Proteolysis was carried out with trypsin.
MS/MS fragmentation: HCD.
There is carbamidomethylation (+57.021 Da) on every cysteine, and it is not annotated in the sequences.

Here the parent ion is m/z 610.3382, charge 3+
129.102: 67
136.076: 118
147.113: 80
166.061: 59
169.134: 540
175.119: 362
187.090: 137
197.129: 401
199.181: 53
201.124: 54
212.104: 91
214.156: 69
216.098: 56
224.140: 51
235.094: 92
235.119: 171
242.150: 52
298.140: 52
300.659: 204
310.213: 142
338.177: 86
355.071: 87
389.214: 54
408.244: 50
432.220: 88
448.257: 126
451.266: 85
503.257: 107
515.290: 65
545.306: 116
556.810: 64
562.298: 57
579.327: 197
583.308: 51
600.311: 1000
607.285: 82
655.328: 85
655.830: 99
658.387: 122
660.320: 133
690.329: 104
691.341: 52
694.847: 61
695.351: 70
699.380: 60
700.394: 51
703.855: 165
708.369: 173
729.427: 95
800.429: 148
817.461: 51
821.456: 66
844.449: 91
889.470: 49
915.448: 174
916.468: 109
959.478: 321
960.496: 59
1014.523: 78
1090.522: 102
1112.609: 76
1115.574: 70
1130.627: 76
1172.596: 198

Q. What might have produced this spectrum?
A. {"PVLLPHGTVDTVPNVDR": "99%"}

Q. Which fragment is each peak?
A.
m/z 169.13: a(2)
m/z 175.12: y(1)
m/z 197.13: b(2)
m/z 201.12: int TV
m/z 212.10: int PN
m/z 235.12: int PH
m/z 300.66: y(5) 2+
m/z 310.21: b(3)
m/z 389.21: y(3)
m/z 408.24: b(8) 2+
m/z 503.26: y(4)
m/z 515.29: b(10) 2+
m/z 556.81: b(11)-H2O 2+
m/z 600.31: y(5)
m/z 607.29: int PHGTVD
m/z 655.33: y(12) 2+
m/z 655.83: y(12) 2+ isotope
m/z 694.85: y(13)-H2O 2+
m/z 695.35: y(13)-NH3 2+
m/z 699.38: y(6)
m/z 703.86: y(13) 2+
m/z 800.43: y(7)
m/z 915.45: y(8)
m/z 1014.52: y(9)
m/z 1112.61: b(11)-H2O
m/z 1115.57: y(10)
m/z 1130.63: b(11)
m/z 1172.60: y(11)

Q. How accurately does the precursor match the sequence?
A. m/z calculated: 610.3354. Resulting error: +4.6 ppm.

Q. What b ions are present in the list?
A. b2, b3, b8, b10 and b11.

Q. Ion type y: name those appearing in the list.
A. y1, y3, y4, y5, y6, y7, y8, y9, y10, y11, y12 and y13.